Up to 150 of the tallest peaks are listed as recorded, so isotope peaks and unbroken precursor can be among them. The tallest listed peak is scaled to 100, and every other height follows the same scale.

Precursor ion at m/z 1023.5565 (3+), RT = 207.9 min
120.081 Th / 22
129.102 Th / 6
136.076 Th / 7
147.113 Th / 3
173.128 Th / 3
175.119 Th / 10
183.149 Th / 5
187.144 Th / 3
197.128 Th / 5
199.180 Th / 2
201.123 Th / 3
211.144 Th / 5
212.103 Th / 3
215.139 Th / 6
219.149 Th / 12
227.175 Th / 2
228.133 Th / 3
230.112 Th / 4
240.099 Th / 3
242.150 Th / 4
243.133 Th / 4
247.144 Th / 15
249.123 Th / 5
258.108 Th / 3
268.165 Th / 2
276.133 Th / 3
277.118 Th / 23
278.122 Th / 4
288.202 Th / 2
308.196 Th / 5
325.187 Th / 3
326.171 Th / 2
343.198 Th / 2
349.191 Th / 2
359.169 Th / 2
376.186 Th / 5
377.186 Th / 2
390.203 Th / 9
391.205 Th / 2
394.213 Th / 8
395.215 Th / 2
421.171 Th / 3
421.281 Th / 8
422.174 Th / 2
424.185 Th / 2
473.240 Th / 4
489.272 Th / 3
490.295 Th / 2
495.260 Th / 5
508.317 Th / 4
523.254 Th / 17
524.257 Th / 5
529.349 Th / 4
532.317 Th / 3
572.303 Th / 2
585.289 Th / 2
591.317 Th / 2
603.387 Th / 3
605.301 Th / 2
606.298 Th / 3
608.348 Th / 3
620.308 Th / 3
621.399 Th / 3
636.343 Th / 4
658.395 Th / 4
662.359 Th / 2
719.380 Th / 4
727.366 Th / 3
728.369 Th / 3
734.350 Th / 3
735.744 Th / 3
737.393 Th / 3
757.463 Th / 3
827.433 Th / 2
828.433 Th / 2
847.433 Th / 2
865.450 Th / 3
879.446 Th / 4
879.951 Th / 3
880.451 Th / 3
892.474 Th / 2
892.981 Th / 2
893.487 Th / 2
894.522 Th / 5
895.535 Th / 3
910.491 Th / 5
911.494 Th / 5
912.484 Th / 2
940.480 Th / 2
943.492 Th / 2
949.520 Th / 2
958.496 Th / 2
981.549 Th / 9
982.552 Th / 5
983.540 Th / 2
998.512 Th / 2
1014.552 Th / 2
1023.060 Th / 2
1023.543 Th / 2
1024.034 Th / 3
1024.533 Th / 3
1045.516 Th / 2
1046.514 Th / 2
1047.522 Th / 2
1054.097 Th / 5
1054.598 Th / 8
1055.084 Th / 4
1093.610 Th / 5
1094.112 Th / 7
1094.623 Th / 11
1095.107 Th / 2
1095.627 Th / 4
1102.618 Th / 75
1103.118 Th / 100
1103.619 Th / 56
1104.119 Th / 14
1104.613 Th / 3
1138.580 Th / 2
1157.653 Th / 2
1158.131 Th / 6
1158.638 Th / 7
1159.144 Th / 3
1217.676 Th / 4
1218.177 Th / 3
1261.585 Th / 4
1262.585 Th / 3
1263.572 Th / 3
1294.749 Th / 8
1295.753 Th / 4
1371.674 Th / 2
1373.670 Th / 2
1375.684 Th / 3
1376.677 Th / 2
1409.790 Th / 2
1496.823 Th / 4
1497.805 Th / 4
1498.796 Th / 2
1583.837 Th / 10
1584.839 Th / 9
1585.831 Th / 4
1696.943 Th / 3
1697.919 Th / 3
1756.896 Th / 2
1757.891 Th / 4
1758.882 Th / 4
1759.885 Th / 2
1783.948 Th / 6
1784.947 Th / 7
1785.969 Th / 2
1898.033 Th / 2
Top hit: FVFEITQPPLLSISSDSLLSHVEQLLR
ID confidence: almost certain, 99%
Chemical formula: C141H226N34O42
Calculated monoisotopic mass: 3067.6594 Da
Bond coverage: 21 of 26
Protein match: Mitotic spindle assembly checkpoint protein MAD2B (MAD2L2, Q9UI95)
Protein's organism: Homo sapiens
Stretches of unproven order: F1-V2, P9-L11, S17-L18, Q24-L25
Ions assigned:
1103.118 → y20++ isotope
1102.618 → y20++
1103.619 → y20++ 2nd isotope
277.118 → int. FE
120.081 → Imm-F
523.254 → b4+
247.144 → b2+
1104.119 → y20++ 3rd isotope
219.149 → a2+
1094.623 → y9+
1583.837 → y14+
175.119 → y1+
390.203 → int. FEI
981.549 → y8+
1584.839 → y14+ isotope
1294.749 → y11+
421.281 → int. PPLL
394.213 → b3+
1054.598 → y19++ isotope
1158.638 → y21-NH3++ isotope
1094.112 → y20-NH3++
1784.947 → y16+ isotope
1783.948 → y16+
1158.131 → y21-NH3++
215.139 → int. IT
249.123 → int. FE-CO
376.186 → int. VFE
495.260 → a4+
211.144 → int. PL
1054.097 → y19++
894.522 → y7+
197.128 → int. IT-H2O
308.196 → int. PPL
1093.610 → y20-H2O++
982.552 → y8+ isotope
524.257 → b4+ isotope
183.149 → int. PL-CO
658.395 → y5+
1295.753 → y11+ isotope
1758.882 → b16-NH3+ isotope
636.343 → b5+
1496.823 → y13+
1757.891 → b16-NH3+
719.380 → b6-H2O+
243.133 → int. EI
242.150 → int. QL
508.317 → int. PPLLS
230.112 → int. TQ
278.122 → int. FE isotope
1585.831 → y14+ 2nd isotope
1095.627 → y9+ isotope
529.349 → y4+
608.348 → a5+
757.463 → y6+
621.399 → int. PPLLSI
1696.943 → y15+
201.123 → int. LS
489.272 → int. VFEI
212.103 → int. TQ-H2O
187.144 → int. IT-CO
865.450 → b7+
737.393 → b6+
258.108 → int. EQ
1159.144 → y21-NH3++ 2nd isotope
173.128 → int. LS-CO
240.099 → int. EQ-H2O
325.187 → int. ITQ-H2O
391.205 → int. FEI isotope
1409.790 → y12+
1157.653 → y21-H2O++
227.175 → int. LL
893.487 → y16++ 2nd isotope
892.474 → y16++
288.202 → y2+
1759.885 → b16-NH3+ 2nd isotope
377.186 → int. VFE isotope
343.198 → int. ITQ
395.215 → b3+ isotope
199.180 → int. LL-CO
892.981 → y16++ isotope
1756.896 → b16-H2O+
847.433 → b7-H2O+

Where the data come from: The sample comes from Homo sapiens. enzyme=trypsin. Precursors were fragmented using HCD.